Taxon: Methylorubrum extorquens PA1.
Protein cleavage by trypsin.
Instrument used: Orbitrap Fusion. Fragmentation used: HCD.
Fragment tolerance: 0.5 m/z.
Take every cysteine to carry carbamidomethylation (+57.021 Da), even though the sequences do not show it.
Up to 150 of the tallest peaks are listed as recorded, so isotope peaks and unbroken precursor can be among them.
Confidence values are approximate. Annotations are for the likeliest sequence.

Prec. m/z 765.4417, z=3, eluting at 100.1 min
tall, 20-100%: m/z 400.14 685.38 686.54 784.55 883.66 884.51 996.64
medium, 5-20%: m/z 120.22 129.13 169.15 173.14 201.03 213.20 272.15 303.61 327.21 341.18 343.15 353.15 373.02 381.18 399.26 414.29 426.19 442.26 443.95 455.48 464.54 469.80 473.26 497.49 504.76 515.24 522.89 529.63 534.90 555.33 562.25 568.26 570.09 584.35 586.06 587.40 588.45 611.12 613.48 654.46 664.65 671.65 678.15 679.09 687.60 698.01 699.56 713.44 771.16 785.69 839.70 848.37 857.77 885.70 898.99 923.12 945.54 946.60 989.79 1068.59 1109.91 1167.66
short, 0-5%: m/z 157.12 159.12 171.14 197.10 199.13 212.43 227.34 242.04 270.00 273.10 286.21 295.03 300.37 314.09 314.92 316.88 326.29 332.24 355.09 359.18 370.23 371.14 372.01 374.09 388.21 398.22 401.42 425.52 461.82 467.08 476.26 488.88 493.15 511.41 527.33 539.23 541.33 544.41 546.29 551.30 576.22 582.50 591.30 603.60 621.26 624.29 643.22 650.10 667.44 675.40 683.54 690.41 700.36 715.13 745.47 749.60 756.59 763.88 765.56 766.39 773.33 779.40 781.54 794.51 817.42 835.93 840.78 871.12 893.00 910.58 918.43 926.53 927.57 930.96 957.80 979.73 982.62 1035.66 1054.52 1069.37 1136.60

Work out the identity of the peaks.
173.14 b2, 373.02 b4, 426.19 b5-H2O, 515.24 b6, 568.26 b7-H2O, 584.35 b14-H2O^2+, 685.38 y6, 686.54 y6 iso1, 699.56 b8, 784.55 y7, 785.69 y7 iso1, 883.66 y8, 884.51 y8 iso1, 996.64 y9, 1068.59 b13-H2O, 1109.91 y10

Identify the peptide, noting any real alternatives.
ATAEAAALASAGTVLLVVPAQTLR
Probability correct: 99%